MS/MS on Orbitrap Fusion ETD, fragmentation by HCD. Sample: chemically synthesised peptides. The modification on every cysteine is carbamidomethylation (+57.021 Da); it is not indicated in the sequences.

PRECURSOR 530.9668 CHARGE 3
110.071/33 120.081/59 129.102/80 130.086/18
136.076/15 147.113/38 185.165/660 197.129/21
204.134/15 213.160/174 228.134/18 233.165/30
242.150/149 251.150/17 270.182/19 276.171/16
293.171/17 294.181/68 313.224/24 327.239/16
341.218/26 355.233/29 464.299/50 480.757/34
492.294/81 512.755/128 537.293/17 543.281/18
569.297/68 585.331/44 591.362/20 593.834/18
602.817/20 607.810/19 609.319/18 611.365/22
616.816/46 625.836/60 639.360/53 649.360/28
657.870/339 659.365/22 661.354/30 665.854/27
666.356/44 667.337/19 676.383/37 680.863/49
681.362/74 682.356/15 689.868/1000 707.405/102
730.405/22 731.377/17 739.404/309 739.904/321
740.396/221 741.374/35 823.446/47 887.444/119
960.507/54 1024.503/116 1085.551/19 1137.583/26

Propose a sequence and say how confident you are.
IVGALLHFGNM(ox)KFK (high, 99%)

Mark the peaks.
110.07 → H immonium
120.08 → F immonium
129.10 → y1-18
130.09 → y1-17
147.11 → y1
185.17 → a2
213.16 → b2
228.13 → VGA internal
242.15 → GAL internal
251.15 → LH internal
270.18 → b3
276.17 → y2-18
294.18 → y2
313.22 → a4
341.22 → b4
355.23 → GALL internal
480.76 → y8-64^2
512.76 → y8^2
593.83 → y10-64^2
625.84 → y10^2
649.36 → b12^2
657.87 → y12-64^2
661.35 → y11^2
676.38 → y6-64
681.36 → y12-17^2
689.87 → y12^2
707.41 → y13-64^2
739.40 → y13^2
739.90 → y13^2 isotope
740.40 → y13^2 2nd isotope
823.45 → y7-64
887.44 → y7
960.51 → y8-64
1024.50 → y8
1137.58 → y9

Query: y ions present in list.
y1, y2, y7, y8, y9, y10, y11, y12 and y13.

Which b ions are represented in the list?
b2, b3, b4 and b12.